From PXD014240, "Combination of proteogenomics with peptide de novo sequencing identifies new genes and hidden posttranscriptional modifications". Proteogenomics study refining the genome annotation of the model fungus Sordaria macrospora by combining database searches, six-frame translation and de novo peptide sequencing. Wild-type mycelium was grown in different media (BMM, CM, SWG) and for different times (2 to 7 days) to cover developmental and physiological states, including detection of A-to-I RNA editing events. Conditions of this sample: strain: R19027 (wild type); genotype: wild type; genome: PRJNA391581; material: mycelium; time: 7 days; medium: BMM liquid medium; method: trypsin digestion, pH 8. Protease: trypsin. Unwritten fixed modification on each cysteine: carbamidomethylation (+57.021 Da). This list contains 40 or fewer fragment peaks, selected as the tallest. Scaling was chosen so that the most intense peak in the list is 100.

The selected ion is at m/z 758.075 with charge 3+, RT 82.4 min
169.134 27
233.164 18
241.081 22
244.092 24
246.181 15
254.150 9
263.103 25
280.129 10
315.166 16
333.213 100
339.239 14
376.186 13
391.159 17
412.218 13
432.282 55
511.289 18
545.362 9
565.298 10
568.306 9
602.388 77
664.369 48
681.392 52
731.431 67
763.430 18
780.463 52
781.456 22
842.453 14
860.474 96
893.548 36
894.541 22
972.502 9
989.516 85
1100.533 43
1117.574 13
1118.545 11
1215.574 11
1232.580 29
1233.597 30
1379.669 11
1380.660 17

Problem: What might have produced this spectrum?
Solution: LGPVTNVVLFDQEEEGIVSVK
Certainty: near certain

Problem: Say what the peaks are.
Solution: 244.092 is int DQ, 246.181 is y2, 254.150 is int GPV, 263.103 is int FD, 315.166 is int VTN, 333.213 is y3, 376.186 is int LFD, 391.159 is int FDQ, 412.218 is int PVTN, 432.282 is y4, 511.289 is int PVTNV, 545.362 is y5, 565.298 is b6-17, 602.388 is y6, 664.369 is b7-17, 681.392 is b7, 731.431 is y7, 763.430 is b8-17, 780.463 is b8, 860.474 is y8, 893.548 is b9, 989.516 is y9, 1117.574 is y10, 1215.574 is y11-17, 1379.669 is y12

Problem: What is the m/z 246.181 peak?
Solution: m/z 246.181 = y2; the last 2 residues (VK), charge 1+.

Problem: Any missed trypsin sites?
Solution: No site was missed.

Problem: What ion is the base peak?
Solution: Ion y3 is the peak at m/z 333.213: the last 3 residues (SVK), charge 1+.

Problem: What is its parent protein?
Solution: RRM domain-containing protein (SMACR_05729, A0A8S8ZG48), residues 365 to 385.